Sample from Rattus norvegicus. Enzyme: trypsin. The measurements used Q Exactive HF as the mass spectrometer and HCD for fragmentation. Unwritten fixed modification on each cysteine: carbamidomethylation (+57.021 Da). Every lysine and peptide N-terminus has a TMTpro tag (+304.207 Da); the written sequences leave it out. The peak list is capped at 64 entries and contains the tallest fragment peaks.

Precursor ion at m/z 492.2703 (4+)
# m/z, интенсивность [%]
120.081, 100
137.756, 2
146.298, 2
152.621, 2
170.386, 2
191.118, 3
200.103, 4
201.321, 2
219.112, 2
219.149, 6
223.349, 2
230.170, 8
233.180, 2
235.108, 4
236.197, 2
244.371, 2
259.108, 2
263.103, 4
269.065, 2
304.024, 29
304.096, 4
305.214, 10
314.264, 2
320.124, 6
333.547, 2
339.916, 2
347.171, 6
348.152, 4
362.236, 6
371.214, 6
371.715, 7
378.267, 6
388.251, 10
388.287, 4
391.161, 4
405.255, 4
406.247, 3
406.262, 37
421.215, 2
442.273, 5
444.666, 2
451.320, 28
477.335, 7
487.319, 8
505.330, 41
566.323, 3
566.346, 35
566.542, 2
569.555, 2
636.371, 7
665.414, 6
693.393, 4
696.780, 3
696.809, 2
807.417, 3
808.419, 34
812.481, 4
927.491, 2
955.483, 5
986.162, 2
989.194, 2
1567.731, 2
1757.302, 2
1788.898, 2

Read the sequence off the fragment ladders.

The neutral mass calculated from the precursor m/z 492.2703 and charge 4+ is 1965.052 Da.

The y ions, taken from the C-terminus, build up from water plus a proton (19.018):
y1 451.320: +432.302 = K(+304.21)
y2 566.346: +115.026 = D
y3 665.414: +99.068 = V
y4 812.481: +147.067 = F
Difference between MH+ and the last y ion: 1153.58 = a stretch of undetermined residues

Beginning at a proton (1.007), read the b ions from the N-terminus:
b1 406.262: +405.255 = T with the terminal +304.21
b2 505.330: +99.068 = V
b3 636.371: +131.041 = M
b4 693.393: +57.022 = G
b5 808.419: +115.026 = D
b6 955.483: +147.064 = F

From b 955.483, y 812.481 and the neutral mass: 199.10 = maybe A + Q; order not shown

Partial sequence: TVMGDF(199.10 Da)FVDK.

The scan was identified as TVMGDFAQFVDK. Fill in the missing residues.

AQ accounts for the 199.10 gap (calc. 199.096).
Its calculated mass is 1965.053 Da, and the precursor gives 1965.052.

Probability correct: 99%
Fragment matches: 120.081 = F immonium, 191.118 = internal FA-CO, 200.103 = internal AQ, 219.112 = internal FA, 235.108 = internal DF-CO, 263.103 = internal DF, 304.096 = internal MGD, 305.214 = tag ion, 320.124 = internal GDF, 347.171 = internal FAQ, 378.267 = a(1), 391.161 = internal GDFA, 406.262 = b(1), 451.320 = y(1), 477.335 = a(2), 487.319 = b(2)-H2O, 505.330 = b(2), 566.346 = y(2), 636.371 = b(3), 665.414 = y(3), 693.393 = b(4), 808.419 = b(5), 812.481 = y(4), 927.491 = a(6), 955.483 = b(6)